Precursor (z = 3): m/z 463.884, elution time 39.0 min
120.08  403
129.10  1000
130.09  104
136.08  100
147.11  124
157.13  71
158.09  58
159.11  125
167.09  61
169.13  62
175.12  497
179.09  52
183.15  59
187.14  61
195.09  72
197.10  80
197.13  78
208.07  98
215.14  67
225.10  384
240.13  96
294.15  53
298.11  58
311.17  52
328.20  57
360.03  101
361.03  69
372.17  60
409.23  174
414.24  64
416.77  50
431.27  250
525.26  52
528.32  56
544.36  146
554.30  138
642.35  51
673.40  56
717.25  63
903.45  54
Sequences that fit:
* SHFDDDELQKR | 99%
Modifications: none
Molecular formula: C58H88N18O22
Calculated mass: 1388.6321 Da
Backbone bonds with an ion: 7 of 10
Residues whose order the peaks leave open: S1-H2, Q9-K10
Explained peaks: 120.08 (F immonium), 158.09 (y_1-NH3), 175.12 (y_1), 197.10 (a_2), 225.10 (b_2), 328.20 (y_5-H2O^2+), 372.17 (b_3), 414.24 (y_3-NH3), 431.27 (y_3), 544.36 (y_4), 673.40 (y_5), 717.25 (b_6), 903.45 (y_7)

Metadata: Proteolysis: trypsin. Which instrument and fragmentation? Q Exactive and HCD.